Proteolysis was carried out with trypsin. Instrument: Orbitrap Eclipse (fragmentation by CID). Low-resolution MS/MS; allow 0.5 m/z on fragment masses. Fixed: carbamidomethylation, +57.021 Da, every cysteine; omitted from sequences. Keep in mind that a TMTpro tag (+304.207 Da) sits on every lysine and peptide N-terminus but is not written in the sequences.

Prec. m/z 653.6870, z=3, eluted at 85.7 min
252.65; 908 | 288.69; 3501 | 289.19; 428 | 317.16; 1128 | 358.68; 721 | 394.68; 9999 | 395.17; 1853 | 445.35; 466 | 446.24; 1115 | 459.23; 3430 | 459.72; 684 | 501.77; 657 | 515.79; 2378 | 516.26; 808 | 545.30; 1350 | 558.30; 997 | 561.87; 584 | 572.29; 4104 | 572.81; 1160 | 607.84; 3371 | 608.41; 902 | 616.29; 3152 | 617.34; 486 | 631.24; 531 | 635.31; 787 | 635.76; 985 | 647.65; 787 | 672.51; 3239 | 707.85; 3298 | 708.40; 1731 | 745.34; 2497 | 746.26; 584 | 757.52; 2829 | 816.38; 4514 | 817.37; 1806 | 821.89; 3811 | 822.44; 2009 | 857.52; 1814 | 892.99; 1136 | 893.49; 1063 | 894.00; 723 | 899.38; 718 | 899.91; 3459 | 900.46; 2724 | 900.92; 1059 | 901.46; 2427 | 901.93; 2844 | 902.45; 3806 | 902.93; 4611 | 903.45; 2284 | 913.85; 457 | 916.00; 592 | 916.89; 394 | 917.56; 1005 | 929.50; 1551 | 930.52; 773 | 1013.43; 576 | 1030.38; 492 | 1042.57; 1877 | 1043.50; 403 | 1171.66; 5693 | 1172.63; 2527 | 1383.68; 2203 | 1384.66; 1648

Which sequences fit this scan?
- RDPDELIAEAVEAAR, 99%

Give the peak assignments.
m/z 288.69: b2(2+)
m/z 317.16: y3
m/z 394.68: b4(2+)
m/z 446.24: y4
m/z 459.23: b5(2+)
m/z 515.79: b6(2+)
m/z 545.30: y5
m/z 558.30: b2-H2O
m/z 572.29: b7(2+)
m/z 607.84: b8(2+)
m/z 616.29: y6
m/z 617.34: y6 13C
m/z 647.65: prec-H2O(3+)
m/z 672.51: b9(2+)
m/z 707.85: b10(2+)
m/z 745.34: y7
m/z 746.26: y7 13C
m/z 757.52: b11(2+)
m/z 816.38: y8
m/z 817.37: y8 13C
m/z 821.89: b12(2+)
m/z 857.52: b13(2+)
m/z 892.99: b14(2+)
m/z 899.38: b5-H2O
m/z 900.46: b5-NH3
m/z 917.56: b5
m/z 929.50: y9
m/z 930.52: y9 13C
m/z 1013.43: b6-NH3
m/z 1030.38: b6
m/z 1042.57: y10
m/z 1043.50: y10 13C
m/z 1171.66: y11
m/z 1172.63: y11 13C
m/z 1383.68: y13
m/z 1384.66: y13 13C

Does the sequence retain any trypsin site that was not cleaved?
Cleavage was missed after R1, for a total of 1.

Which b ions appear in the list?
b2, b4, b5, b6, b7, b8, b9, b10, b11, b12, b13 and b14.

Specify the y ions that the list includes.
y3, y4, y5, y6, y7, y8, y9, y10, y11 and y13.